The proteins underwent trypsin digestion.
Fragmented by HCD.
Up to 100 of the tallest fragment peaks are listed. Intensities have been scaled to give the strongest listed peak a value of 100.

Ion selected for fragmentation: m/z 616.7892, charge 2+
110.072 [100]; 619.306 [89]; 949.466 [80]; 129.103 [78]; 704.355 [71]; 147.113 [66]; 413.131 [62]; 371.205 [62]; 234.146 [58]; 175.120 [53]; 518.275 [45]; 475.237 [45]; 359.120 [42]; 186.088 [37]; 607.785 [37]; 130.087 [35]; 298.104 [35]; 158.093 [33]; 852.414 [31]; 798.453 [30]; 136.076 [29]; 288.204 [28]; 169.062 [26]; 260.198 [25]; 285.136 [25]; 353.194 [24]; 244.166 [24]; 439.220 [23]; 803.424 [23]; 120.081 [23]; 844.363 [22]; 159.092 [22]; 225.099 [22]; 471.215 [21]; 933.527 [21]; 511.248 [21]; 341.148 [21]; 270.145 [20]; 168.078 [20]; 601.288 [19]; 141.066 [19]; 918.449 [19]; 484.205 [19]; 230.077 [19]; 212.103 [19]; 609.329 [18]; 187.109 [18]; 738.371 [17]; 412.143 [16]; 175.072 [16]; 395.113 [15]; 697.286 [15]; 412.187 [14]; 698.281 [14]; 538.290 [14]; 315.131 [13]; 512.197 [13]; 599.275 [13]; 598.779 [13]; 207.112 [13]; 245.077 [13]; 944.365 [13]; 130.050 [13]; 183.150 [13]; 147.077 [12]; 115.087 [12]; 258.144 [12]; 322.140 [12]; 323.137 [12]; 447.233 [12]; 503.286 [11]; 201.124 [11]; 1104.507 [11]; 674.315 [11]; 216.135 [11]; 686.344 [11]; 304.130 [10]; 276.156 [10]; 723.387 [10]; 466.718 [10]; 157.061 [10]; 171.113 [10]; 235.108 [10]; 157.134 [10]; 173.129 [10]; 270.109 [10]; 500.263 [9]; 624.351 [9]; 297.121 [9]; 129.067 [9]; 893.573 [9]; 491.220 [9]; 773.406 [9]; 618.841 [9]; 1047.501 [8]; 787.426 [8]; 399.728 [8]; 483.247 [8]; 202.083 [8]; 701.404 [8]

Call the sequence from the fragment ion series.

The uncharged mass of the precursor at m/z 616.7892 (2+) is 1231.564 Da.

Beginning at water plus a proton (19.018), read the y ions from the C-terminus:
y1 147.113: +128.095 = K
y2 234.146: +87.033 = S
y3 371.205: +137.059 = H
y4 518.275: +147.070 = F
y5 704.355: +186.080 = W
y6 803.424: +99.069 = V
y7 918.449: +115.025 = D
y8 1047.501: +129.052 = E
y9 1104.507: +57.006 = G
Delta mass, final y ion to intact peptide (MH+): 128.06 = Q

The b ions, taken from the N-terminus, build up from a proton (1.007):
b2 186.088: +185.081 = a gap that could be A + N, or G + Q
b3 315.131: +129.043 = E

Matched to QGEDVWFHSK, 1231.562 Da calc.

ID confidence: 0.99
Ion assignments: y1 (147.113), y2 (234.146), y3 (371.205), y4 (518.275), y5 (704.355), y6 (803.424), y7 (918.449), y8 (1047.501), y9 (1104.507), b2 (186.088), b3 (315.131), y1-H2O (129.103), y1-NH3 (130.087), y2-H2O (216.135), y3-H2O (353.194), y4-H2O (500.263), y5-H2O (686.344), b2-H2O (168.078), b2-NH3 (169.062), b3-H2O (297.121), b3-NH3 (298.104), b4-H2O (412.143), b4-NH3 (413.131), b5-NH3 (512.197), b6-NH3 (698.281), b7-H2O (844.363), b8-H2O 2+ (491.220), a2 (158.093), precursor-H2O 2+ (607.785), int HS (225.099), int ED (245.077), int FH (285.136), int WFH (471.215), immonium H (110.072), immonium F (120.081), immonium W (159.092)